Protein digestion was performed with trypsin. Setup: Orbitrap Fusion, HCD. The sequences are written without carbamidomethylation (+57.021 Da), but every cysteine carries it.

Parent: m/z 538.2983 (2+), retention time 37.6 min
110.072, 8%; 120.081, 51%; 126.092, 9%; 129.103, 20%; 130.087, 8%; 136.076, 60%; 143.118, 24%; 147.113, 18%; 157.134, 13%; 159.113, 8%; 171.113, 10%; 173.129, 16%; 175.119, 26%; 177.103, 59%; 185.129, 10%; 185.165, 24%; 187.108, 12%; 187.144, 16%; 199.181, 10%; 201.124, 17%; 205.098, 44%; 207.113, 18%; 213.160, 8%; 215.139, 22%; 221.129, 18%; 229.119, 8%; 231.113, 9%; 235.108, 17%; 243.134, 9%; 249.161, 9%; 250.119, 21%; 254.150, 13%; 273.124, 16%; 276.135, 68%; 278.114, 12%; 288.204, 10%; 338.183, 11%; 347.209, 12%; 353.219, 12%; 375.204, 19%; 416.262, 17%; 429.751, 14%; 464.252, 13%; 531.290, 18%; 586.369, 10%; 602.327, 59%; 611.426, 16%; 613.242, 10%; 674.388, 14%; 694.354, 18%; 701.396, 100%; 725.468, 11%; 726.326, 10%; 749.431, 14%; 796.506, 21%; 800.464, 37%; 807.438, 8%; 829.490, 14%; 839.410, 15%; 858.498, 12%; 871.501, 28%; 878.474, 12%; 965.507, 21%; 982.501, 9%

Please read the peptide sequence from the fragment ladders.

The 2+ precursor at m/z 538.2983 corresponds to a neutral mass of 1074.582 Da.

Reading the y ions from the C-terminus, with water plus a proton (19.018) as the start:
y1 175.119: +156.101 = R
y2 288.204: +113.085 = L/I
y3 416.262: +128.058 = Q
y4 531.290: +115.028 = D
y5 602.327: +71.037 = A
y6 701.396: +99.069 = V
y7 800.464: +99.068 = V
y8 871.501: +71.037 = A
The gap from the last y ion to the whole peptide (MH+) is 204.09, which corresponds to a gap (could be F + G, in either order)

In the b series, reading runs from the N-terminus and begins at a proton (1.007):
b2 205.098: +204.091 = a gap (could be F + G, in either order)
b3 276.135: +71.037 = A
b4 375.204: +99.069 = V

That gives [gap 204.091]AVVADQLR; these steps do not settle the rest. L is written for L/I.

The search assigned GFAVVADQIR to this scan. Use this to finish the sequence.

The gap of 204.091 is GF, calculated 204.090.
Total: 1074.582 Da calculated, 1074.582 Da from the precursor.

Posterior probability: 0.99
Fragment assignments: 120.081: imm(F); 143.118: int. AV-CO; 171.113: int. AV; 175.119: y1+; 177.103: a2+; 205.098: b2+; 276.135: b3+; 288.204: y2+; 347.209: a4+; 375.204: b4+; 416.262: y3+; 531.290: y4+; 602.327: y5+; 701.396: y6+; 800.464: y7+; 871.501: y8+